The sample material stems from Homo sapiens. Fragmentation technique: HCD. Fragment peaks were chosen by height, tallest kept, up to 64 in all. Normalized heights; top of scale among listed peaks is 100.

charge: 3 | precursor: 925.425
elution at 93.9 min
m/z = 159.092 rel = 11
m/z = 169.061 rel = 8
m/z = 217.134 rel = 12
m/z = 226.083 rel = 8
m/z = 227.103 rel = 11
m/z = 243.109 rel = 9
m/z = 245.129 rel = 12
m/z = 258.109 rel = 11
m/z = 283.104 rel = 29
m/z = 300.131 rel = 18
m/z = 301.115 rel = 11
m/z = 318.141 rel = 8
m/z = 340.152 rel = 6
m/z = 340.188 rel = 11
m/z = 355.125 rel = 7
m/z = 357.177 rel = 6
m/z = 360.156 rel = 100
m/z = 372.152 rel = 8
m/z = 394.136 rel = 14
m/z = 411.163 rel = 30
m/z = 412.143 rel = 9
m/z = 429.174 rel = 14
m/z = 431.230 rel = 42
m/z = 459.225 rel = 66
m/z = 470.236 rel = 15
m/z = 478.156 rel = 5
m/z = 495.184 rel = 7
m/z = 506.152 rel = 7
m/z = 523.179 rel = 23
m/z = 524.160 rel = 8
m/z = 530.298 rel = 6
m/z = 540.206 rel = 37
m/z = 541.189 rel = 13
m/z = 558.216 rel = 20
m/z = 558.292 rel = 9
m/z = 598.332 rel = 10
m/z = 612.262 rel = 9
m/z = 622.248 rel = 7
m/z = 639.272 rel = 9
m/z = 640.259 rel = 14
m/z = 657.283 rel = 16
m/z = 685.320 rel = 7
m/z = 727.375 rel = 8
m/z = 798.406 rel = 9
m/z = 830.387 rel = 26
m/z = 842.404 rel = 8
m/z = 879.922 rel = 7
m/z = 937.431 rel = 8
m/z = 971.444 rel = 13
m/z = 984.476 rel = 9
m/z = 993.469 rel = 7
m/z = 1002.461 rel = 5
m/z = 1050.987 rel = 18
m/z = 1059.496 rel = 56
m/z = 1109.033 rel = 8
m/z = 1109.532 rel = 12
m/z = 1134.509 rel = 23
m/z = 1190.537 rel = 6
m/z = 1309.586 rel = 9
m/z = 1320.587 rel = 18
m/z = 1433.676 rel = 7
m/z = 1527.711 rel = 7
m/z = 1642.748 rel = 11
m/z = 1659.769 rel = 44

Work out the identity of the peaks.
159.092 [imm. W]; 169.061 [b2-H2O]; 217.134 [PF-CO internal]; 227.103 [PE internal]; 243.109 [NQ internal]; 245.129 [PF internal]; 258.109 [QE internal]; 283.104 [b3-H2O]; 300.131 [GNQ internal]; 301.115 [b3]; 340.188 [PEL internal]; 357.177 [QEV internal]; 360.156 [PFD internal]; 372.152 [NQE internal]; 411.163 [b4-H2O]; 412.143 [b4-NH3]; 429.174 [b4]; 459.225 [VPFD internal]; 470.236 [y4]; 540.206 [b5-H2O]; 541.189 [b5-NH3]; 558.216 [b5]; 598.332 [y5]; 639.272 [b6-H2O]; 640.259 [b6-NH3]; 657.283 [b6]; 685.320 [PFDVPE internal]; 727.375 [y6]; 830.387 [y13 2+]; 842.404 [y7]; 879.922 [y14 2+]; 937.431 [y15 2+]; 971.444 [y8]; 1002.461 [y16-NH3 2+]; 1050.987 [y17-NH3 2+]; 1059.496 [y17 2+]; 1109.033 [y18 2+]; 1109.532 [y18 2+ isotope]; 1134.509 [y9]; 1320.587 [y10]; 1433.676 [y11]; 1642.748 [y13-NH3]; 1659.769 [y13]

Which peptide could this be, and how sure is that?
EGNQEVPFDVPELWYEDEKHSLN [99%]